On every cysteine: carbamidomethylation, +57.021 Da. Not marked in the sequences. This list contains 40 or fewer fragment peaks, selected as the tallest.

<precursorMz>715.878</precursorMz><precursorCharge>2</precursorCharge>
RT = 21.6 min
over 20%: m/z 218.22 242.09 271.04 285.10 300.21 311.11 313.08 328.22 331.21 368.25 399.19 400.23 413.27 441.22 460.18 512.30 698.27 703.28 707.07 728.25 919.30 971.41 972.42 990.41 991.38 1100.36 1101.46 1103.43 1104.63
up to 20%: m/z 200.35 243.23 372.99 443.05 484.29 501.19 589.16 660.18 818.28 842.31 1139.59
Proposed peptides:
1) KAGAIATDNEELAK (prob. 99%)
Calculated monoisotopic mass: 1429.7413 Da; Bond coverage: 9 of 13; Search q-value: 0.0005; Precursor neutral mass: 1429.741 Da; Peptide ends: one end was not made by the enzyme
Peaks accounted for:
990.41  y9
218.22  y2
413.27  a5
331.21  y3
441.22  b5
328.22  b4
1100.36  b11
703.28  y6
991.38  y9 13C
919.30  y8
971.41  b10
1103.43  y10
460.18  y4
512.30  b6
311.11  b4-NH3
300.21  a4
313.08  y3-H2O
707.07  p-H2O²⁺
728.25  b8
1101.46  b11 13C
589.16  y5
818.28  y7
842.31  b9
484.29  a6

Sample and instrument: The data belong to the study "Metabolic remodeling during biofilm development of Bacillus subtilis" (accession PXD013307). Derived from Bacillus subtilis subsp. subtilis NCIB 3610 = ATCC 6051 = DSM 10. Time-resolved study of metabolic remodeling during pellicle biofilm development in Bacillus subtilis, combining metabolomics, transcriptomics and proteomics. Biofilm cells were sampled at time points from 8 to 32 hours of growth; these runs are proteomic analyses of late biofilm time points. The sample: strain: NCIB 3610; material: pellicle biofilm cells; time: 32 h. The peptides come from proteins digested with trypsin. MS2 fragmentation method: HCD. Fragment tolerance: 0.5 m/z.